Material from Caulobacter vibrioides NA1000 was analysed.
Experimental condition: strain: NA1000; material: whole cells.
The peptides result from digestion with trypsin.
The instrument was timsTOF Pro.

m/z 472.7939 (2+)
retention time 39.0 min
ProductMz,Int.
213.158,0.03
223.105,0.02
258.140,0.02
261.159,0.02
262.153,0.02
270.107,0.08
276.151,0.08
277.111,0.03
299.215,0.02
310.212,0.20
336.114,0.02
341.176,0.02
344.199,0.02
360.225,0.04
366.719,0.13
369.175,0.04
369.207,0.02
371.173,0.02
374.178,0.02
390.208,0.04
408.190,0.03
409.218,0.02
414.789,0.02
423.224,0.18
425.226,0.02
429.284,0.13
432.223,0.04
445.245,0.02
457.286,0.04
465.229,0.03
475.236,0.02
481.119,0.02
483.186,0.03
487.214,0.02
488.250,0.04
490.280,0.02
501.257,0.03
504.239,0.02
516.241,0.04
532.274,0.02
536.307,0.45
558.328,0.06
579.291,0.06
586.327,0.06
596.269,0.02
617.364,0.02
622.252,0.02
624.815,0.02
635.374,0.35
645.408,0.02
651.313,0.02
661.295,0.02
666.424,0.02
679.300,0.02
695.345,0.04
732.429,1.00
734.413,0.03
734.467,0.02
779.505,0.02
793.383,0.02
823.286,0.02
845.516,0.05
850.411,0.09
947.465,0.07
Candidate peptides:
1) VLPVLFEK, probability 99%
PTMs: none; Formula: C47H77N9O11; Calculated monoisotopic mass: 943.5743 Da; Share of listed intensity explained: 62%; Bonds covered: 6 of 7; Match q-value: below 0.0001; Protein: tRNA-2-methylthio-N(6)-dimethylallyladenosine synthase (miaB, A0A0H3C5U7); Protein's organism: Caulobacter vibrioides; Neutral mass: 943.573 Da; Residues whose order the peaks leave open: E7-K8
Peak labels: b2 213.158; y2-H2O 258.140; LF internal 261.159; y2 276.151; b3 310.212; VLF internal 360.225; y6++ 366.719; y3 423.224; y4 536.307; PVLFE internal 586.327; y5-H2O 617.364; y5 635.374; y6 732.429; y7 845.516